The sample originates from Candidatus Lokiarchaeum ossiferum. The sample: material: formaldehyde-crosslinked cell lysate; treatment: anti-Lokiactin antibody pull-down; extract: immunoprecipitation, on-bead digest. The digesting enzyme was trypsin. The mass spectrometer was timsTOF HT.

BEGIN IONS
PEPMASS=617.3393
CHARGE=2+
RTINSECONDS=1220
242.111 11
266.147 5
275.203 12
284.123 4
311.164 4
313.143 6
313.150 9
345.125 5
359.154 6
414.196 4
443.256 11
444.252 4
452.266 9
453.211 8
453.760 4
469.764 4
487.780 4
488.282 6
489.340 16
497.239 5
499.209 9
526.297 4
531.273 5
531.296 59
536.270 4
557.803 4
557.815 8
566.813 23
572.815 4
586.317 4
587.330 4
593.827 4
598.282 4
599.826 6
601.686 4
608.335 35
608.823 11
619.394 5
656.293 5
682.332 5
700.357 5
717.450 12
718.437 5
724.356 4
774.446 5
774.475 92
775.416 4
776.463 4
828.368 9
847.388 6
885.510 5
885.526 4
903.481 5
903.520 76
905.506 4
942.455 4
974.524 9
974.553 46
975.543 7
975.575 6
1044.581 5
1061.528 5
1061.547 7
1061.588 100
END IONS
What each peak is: 275.203 [y2 +KK] | 489.340 [y4 +TL] | 717.450 [y6 +VE] | 774.475 [y7 +G] | 903.520 [y8 +E] | 452.266 [y8++] | 974.553 [y9 +A] | 487.780 [y9++] | 1061.588 [y10 +S] | 531.296 [y10++] | 566.813 [y11++ +A] | 885.510 [y8-H2O] | 443.256 [y8-H2O++] | 557.803 [y11-H2O++] | 242.111 [b3-H2O] | 313.150 [b4-H2O] | 499.209 [b6-H2O] | 598.282 [b7-H2O] | 828.368 [b9-H2O] | 608.335 [prec-H2O++] | 608.823 [prec-NH3++] | 359.154 [int. ASAE]
Proposed sequence: TASAEGVETLKK (secure)
Calculated monoisotopic mass: 1232.6612 Da
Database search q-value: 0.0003
Taxon: Candidatus Lokiarchaeum
Residues the ladder does not order: V7-E8, T9-L10